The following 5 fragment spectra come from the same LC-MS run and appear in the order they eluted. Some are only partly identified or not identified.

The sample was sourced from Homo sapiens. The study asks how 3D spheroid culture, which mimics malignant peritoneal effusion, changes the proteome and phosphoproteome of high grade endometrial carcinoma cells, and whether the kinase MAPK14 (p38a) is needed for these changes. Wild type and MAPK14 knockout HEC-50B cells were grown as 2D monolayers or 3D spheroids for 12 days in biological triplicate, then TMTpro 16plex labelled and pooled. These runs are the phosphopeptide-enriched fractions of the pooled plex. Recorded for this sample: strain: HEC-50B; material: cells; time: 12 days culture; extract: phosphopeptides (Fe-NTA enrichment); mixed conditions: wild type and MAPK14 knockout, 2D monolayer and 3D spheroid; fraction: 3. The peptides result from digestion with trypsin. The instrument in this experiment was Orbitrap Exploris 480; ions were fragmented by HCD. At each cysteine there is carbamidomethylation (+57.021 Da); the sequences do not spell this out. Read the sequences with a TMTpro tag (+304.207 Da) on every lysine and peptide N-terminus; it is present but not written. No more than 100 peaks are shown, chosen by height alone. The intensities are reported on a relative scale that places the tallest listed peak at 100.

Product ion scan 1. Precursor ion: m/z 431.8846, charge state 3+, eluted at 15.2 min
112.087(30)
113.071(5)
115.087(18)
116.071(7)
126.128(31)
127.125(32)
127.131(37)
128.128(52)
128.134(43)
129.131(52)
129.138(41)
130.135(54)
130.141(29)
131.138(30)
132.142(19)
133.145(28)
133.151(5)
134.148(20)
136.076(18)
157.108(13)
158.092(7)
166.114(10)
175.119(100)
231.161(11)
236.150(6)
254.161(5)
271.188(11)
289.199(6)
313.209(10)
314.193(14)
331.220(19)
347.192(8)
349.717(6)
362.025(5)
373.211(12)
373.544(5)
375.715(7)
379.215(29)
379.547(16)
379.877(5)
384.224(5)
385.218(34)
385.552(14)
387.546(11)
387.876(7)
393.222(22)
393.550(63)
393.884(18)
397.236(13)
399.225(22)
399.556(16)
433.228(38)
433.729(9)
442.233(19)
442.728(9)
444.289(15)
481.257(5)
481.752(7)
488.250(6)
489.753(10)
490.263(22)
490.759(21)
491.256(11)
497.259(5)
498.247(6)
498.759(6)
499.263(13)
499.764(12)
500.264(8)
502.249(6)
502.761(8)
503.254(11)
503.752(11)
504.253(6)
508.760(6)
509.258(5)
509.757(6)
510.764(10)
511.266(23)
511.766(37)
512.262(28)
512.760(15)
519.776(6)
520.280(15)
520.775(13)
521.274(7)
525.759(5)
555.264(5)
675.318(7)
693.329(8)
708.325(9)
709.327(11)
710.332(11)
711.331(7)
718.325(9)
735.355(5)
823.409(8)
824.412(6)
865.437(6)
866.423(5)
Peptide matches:
  RYGS(ph)DRR (prob. 0.98)
Precursor mass error: +0.6 ppm
Explained intensity: 47%
Peak assignments: 112.087 (imm(R-NH3)), 126.128 (reporter), 127.125 (reporter), 127.131 (reporter), 128.128 (reporter), 128.134 (reporter), 129.131 (reporter), 129.138 (reporter), 130.135 (reporter), 130.141 (reporter), 131.138 (reporter), 132.142 (reporter), 133.145 (reporter), 133.151 (reporter), 134.148 (reporter), 136.076 (imm(Y)), 157.108 (y1-H2O), 158.092 (y1-NH3), 166.114 (y2++), 175.119 (y1), 231.161 (b1++), 313.209 (y2-H2O), 314.193 (y2-NH3), 331.220 (y2), 375.715 (b4-H3PO4++), 399.225 (precursor-H3PO4+++), 399.556 (precursor-H3PO4+++ M+1), 735.355 (y6-H3PO4)

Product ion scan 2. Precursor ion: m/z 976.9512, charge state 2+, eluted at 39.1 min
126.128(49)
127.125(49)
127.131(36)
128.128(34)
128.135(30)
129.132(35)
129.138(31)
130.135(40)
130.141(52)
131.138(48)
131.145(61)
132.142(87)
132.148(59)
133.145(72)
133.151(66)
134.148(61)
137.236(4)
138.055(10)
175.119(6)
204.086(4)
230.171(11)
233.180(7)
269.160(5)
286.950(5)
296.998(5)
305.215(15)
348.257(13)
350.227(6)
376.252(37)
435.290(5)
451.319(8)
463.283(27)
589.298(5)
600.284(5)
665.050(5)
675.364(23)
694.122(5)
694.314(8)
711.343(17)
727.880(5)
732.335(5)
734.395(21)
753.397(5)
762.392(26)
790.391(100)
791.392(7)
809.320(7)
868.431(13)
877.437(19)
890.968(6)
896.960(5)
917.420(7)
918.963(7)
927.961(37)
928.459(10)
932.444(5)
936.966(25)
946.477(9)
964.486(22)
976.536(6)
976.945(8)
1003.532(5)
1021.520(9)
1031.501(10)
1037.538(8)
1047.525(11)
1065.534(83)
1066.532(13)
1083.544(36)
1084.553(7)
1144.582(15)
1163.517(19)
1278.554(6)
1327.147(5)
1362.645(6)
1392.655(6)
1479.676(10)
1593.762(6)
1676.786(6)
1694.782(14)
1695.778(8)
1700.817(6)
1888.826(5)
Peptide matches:
  ASPDDPSGLPGRS(ph)PDT (prob. 0.99)
Precursor mass error: +1.5 ppm
Explained intensity: 78%
Peak assignments: 126.128 (reporter), 127.125 (reporter), 127.131 (reporter), 128.128 (reporter), 128.135 (reporter), 129.132 (reporter), 129.138 (reporter), 130.135 (reporter), 130.141 (reporter), 131.138 (reporter), 131.145 (reporter), 132.142 (reporter), 132.148 (reporter), 133.145 (reporter), 133.151 (reporter), 134.148 (reporter), 305.215 (tag ion), 348.257 (a1), 376.252 (b1), 435.290 (a2), 463.283 (b2), 675.364 (b4), 711.343 (y7-H3PO4), 727.880 (b12++), 762.392 (b13-H3PO4++), 790.391 (b5), 791.392 (b5 M+1), 809.320 (y7), 868.431 (b15-H3PO4++), 917.420 (b15++), 927.961 (precursor-H3PO4++), 928.459 (precursor-H3PO4++ M+1), 976.945 (precursor++), 1031.501 (b8), 1065.534 (y11-H3PO4), 1066.532 (y11-H3PO4 M+1), 1144.582 (b9), 1163.517 (y11), 1392.655 (y14-H3PO4), 1479.676 (y15-H3PO4), 1700.817 (b14-H2O)

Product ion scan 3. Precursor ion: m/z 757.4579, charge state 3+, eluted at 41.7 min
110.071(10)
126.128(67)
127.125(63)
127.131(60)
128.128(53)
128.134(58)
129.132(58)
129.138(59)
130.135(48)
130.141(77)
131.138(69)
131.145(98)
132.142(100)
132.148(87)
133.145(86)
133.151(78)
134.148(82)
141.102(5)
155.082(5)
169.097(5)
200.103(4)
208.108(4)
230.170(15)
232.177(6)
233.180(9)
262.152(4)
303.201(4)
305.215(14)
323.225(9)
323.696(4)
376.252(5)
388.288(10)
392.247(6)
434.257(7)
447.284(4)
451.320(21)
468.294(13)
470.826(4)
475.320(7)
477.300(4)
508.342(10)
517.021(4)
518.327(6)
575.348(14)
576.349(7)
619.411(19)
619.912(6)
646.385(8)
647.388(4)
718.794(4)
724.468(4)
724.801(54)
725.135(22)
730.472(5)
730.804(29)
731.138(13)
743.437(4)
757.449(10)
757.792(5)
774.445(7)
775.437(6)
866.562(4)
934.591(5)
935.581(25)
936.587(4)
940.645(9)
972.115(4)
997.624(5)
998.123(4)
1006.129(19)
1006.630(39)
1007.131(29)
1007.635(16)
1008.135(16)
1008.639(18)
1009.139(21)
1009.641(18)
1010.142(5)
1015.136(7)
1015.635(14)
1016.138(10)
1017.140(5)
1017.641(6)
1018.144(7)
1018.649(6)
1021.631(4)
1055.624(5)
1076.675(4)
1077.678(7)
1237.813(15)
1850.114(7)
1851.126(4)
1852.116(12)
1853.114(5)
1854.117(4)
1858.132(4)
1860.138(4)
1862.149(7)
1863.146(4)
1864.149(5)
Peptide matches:
  EKS(ph)PSLGKK (prob. 0.99)
Precursor mass error: -1.5 ppm
Explained intensity: 70%
Peak assignments: 126.128 (reporter), 127.125 (reporter), 127.131 (reporter), 128.128 (reporter), 128.134 (reporter), 129.132 (reporter), 129.138 (reporter), 130.135 (reporter), 130.141 (reporter), 131.138 (reporter), 131.145 (reporter), 132.142 (reporter), 132.148 (reporter), 133.145 (reporter), 133.151 (reporter), 134.148 (reporter), 305.215 (tag ion), 434.257 (b1), 451.320 (y1), 468.294 (b3-H3PO4++), 470.826 (y3++), 619.411 (y6++), 619.912 (y6++ M+1), 724.801 (precursor-H3PO4+++), 725.135 (precursor-H3PO4+++ M+1), 866.562 (b2), 935.581 (b3-H3PO4), 936.587 (b3-H3PO4 M+1), 940.645 (y3), 1237.813 (y6)

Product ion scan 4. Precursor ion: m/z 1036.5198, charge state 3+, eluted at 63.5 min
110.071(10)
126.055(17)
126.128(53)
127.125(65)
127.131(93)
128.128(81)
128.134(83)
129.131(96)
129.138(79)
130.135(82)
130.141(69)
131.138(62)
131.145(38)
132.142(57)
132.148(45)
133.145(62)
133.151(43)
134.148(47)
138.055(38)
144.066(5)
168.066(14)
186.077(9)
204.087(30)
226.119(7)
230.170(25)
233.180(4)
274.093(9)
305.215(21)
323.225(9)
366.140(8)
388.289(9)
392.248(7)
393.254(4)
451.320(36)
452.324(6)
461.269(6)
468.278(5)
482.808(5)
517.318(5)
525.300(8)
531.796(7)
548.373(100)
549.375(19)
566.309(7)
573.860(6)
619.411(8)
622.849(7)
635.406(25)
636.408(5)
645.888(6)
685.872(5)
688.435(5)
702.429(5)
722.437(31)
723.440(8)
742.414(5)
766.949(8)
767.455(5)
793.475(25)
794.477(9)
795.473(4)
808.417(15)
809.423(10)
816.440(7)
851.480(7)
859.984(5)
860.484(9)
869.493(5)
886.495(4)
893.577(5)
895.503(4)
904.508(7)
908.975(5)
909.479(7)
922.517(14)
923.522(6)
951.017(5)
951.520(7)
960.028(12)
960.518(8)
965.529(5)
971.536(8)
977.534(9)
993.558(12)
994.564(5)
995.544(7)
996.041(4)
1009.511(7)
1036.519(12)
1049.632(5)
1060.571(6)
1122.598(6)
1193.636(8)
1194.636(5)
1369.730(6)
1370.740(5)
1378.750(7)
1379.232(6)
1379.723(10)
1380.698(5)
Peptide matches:
  SS(ph)KAS(ph)LGSLEGEAEAEASSPK (prob. 0.90)
  S(ph)SKAS(ph)LGSLEGEAEAEASSPK (prob. 0.05)
These differ only in where the modification sits.
Precursor mass error: +2.6 ppm
Explained intensity: 76%
Peak assignments (first sequence): 126.128 (reporter), 127.125 (reporter), 127.131 (reporter), 128.128 (reporter), 128.134 (reporter), 129.131 (reporter), 129.138 (reporter), 130.135 (reporter), 130.141 (reporter), 131.138 (reporter), 131.145 (reporter), 132.142 (reporter), 132.148 (reporter), 133.145 (reporter), 133.151 (reporter), 134.148 (reporter), 305.215 (tag ion), 392.248 (b1), 451.320 (y1), 452.324 (y1 M+1), 461.269 (b2-H3PO4), 482.808 (b4-H3PO4++), 531.796 (b4++), 548.373 (y2), 549.375 (y2 M+1), 566.309 (b5-H3PO4++), 622.849 (b6-H3PO4++), 635.406 (y3), 636.408 (y3 M+1), 722.437 (y4), 723.440 (y4 M+1), 793.475 (y5), 794.477 (y5 M+1), 795.473 (y5 M+2), 893.577 (b3-H3PO4), 904.508 (y6-H2O), 908.975 (b12-H3PO4++), 909.479 (b12-H3PO4++ M+1), 922.517 (y6), 923.522 (y6 M+1), 993.558 (y7), 994.564 (y7 M+1), 1036.519 (precursor+++), 1122.598 (y8), 1193.636 (y9), 1194.636 (y9 M+1)

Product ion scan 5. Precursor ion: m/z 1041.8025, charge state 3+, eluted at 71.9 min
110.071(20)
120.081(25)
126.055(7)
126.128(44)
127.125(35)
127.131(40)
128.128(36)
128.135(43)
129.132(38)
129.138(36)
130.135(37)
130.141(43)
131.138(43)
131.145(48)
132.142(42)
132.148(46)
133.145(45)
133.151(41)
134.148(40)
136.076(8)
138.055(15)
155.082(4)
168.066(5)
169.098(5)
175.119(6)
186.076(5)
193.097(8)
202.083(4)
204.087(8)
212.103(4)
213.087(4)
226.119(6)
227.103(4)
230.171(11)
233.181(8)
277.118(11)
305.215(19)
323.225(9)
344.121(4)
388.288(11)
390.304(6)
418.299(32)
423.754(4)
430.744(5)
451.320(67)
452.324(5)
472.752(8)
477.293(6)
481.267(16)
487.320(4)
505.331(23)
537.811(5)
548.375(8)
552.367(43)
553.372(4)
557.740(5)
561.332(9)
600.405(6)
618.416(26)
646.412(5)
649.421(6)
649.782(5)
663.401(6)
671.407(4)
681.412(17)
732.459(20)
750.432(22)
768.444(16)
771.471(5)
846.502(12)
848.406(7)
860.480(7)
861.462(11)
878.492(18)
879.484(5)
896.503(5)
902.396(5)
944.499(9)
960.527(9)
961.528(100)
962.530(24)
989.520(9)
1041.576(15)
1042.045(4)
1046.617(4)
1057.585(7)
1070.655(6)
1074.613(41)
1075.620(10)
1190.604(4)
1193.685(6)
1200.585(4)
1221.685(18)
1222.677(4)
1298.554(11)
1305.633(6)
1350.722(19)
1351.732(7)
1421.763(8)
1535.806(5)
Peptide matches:
  LSLNNDIFEANS(ph)DS(ph)DQQSETK (prob. 0.80)
  LSLNNDIFEANSDS(ph)DQQS(ph)ETK (prob. 0.05)
  other (prob. 0.15)
These differ only in where the modification sits.
Peak assignments (first sequence): 120.081 (imm(F)), 126.128 (reporter), 127.125 (reporter), 127.131 (reporter), 128.128 (reporter), 128.135 (reporter), 129.132 (reporter), 129.138 (reporter), 130.135 (reporter), 130.141 (reporter), 131.138 (reporter), 131.145 (reporter), 132.142 (reporter), 132.148 (reporter), 133.145 (reporter), 133.151 (reporter), 134.148 (reporter), 277.118 (int FE), 305.215 (tag ion), 344.121 (int NND), 390.304 (a1), 418.299 (b1), 451.320 (y1), 452.324 (y1 M+1), 487.320 (b2-H2O), 505.331 (b2), 552.367 (y2), 553.372 (y2 M+1), 600.405 (b3-H2O), 618.416 (b3), 663.401 (y3-H2O), 681.412 (y3), 732.459 (b4), 750.432 (y4-H2O), 768.444 (y4), 846.502 (b5), 878.492 (y5-H2O), 879.484 (y5-NH3), 896.503 (y5), 944.499 (b6-NH3), 961.528 (b6), 962.530 (b6 M+1), 1046.617 (a7), 1057.585 (b7-NH3), 1074.613 (b7), 1075.620 (b7 M+1), 1193.685 (a8), 1221.685 (b8), 1350.722 (b9), 1351.732 (b9 M+1), 1421.763 (b10), 1535.806 (b11)